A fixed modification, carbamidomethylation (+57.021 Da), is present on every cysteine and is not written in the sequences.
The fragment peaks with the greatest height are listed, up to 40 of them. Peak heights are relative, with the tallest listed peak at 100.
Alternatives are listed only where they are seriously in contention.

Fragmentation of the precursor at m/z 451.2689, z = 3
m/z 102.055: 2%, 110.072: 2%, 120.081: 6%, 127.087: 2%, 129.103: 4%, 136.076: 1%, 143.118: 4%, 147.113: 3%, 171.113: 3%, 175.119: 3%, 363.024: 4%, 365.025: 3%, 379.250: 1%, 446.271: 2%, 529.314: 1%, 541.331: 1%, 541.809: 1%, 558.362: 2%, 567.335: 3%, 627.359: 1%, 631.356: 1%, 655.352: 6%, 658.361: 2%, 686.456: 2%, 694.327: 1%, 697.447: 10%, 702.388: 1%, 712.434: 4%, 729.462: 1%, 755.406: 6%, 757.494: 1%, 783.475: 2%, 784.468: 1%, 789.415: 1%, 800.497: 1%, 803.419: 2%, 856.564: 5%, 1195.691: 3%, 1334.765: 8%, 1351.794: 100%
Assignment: RLQAGELGVRPR 90%
Calculated mass: 1350.7844 Da; Error: +0.3 ppm; Intensity explained: 63%
Identified fragments: 102.055: imm. E, 127.087: b2-NH3++, 175.119: y1, 541.809: y10++, 567.335: y5-NH3, 627.359: a6, 655.352: b6, 697.447: y6, 1195.691: y11, 1351.794: precursor

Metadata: Origin (species): Pseudomonas aeruginosa BWHPSA046. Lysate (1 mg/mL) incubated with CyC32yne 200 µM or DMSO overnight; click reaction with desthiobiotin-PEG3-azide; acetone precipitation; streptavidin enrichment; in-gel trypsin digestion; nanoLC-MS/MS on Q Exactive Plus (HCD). Conditions of this sample: strain: PAO1; material: total cell lysate; extract: streptavidin enrichment of desthiobiotin-clicked proteins. Proteolytic enzyme: trypsin. Note that the instrument was Q Exactive Plus. The peak lists were processed by MaxQuant, which moves fragments of known charge to their 1+ m/z.